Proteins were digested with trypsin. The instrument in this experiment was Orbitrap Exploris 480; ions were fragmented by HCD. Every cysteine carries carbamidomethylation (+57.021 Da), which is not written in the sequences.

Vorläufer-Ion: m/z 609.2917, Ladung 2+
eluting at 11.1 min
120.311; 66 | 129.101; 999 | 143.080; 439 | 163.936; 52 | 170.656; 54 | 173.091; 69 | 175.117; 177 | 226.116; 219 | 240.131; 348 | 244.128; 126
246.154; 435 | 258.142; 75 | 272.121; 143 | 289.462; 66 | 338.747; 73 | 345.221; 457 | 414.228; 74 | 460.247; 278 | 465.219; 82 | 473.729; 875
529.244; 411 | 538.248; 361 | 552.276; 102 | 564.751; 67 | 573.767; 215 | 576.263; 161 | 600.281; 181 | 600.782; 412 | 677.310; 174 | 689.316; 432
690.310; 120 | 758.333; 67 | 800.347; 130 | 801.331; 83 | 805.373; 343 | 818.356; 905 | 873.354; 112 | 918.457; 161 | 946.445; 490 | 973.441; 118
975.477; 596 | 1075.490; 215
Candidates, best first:
1. AAEKENDDGLR, 0.99
Elemental formula: C48H80N16O21; Precursor mass error: +0.4 ppm; Matched intensity: 60%; Bonds covered: 8 of 10; Order not shown by the fragments: N6-D7, G9-L10
Assignments: b2+ 143.08; y1+ 175.12; int. EK-H2O 240.13; a3+ 244.13; int. EK 258.14; b3+ 272.12; y3+ 345.22; y4+ 460.25; y8-NH3++ 465.22; y8++ 473.73; y9-H2O++ 529.24; y9++ 538.25; y10++ 573.77; precursor-H2O++ 600.28; y6+ 689.32; b7+ 758.33; y7-H2O+ 800.35; y7-NH3+ 801.33; y7+ 818.36; b8+ 873.35; y8+ 946.45; y9+ 1075.49